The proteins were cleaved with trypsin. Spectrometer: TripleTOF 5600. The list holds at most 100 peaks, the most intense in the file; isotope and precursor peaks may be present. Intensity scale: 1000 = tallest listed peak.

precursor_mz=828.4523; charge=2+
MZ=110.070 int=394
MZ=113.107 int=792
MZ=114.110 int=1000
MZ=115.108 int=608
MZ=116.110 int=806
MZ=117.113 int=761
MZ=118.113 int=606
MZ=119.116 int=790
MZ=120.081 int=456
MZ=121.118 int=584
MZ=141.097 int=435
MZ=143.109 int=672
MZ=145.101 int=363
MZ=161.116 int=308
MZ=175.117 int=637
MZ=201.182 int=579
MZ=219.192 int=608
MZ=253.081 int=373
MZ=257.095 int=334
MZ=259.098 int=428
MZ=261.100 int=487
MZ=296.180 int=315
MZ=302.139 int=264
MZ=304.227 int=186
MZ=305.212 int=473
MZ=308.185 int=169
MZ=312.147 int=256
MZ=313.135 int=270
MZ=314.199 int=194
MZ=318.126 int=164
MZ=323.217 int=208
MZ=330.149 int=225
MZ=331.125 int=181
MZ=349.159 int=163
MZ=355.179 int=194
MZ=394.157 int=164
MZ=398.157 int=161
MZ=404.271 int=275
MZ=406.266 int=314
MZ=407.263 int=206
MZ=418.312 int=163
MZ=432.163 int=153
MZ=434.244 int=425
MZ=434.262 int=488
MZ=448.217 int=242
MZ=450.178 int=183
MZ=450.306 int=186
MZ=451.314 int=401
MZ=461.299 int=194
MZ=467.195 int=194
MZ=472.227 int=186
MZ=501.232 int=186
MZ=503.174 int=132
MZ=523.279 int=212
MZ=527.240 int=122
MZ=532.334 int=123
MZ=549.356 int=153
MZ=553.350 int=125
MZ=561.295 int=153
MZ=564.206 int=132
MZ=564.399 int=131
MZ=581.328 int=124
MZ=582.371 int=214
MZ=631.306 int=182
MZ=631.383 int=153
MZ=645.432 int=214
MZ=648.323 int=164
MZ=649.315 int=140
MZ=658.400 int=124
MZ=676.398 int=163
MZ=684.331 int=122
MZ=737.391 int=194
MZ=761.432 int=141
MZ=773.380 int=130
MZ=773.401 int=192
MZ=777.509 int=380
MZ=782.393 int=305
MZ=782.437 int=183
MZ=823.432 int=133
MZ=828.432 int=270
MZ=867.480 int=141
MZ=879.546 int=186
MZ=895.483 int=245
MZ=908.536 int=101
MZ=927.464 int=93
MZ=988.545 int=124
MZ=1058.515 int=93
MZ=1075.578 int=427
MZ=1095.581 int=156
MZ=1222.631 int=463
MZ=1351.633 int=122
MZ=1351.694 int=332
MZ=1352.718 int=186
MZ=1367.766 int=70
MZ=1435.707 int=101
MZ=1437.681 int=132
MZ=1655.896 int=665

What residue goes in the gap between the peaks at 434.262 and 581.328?
The match is phenylalanine (F): gap 147.066, residue mass 147.068.

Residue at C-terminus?
R = arginine.

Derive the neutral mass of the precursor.
Neutral mass: 1654.890 Da; formula: (m/z − 1.00728) × 2.

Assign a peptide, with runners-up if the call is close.
(+304.21)-EFSNLISLGTDR
ID confidence: firm

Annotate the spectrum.
114.110 reporter, 116.110 reporter, 113.107 reporter, 119.116 reporter, 117.113 reporter, 175.117 y1, 115.108 reporter, 118.113 reporter, 121.118 reporter, 434.262 b1, 305.212 cleaved tag, 1222.631 y11, 1075.578 y10, 406.266 a1, 782.393 b4, 895.483 b5, 448.217 y4, 631.306 y6-NH3, 648.323 y6, 1095.581 b7, 561.295 y5, 867.480 a5, 581.328 b2, 988.545 y9

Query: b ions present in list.
b1, b2, b4, b5 and b7.

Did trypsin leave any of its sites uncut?
None were missed.

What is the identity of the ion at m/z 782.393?
For m/z 782.393, the assignment is b4: the first 4 residues (EFSN), charge 1+.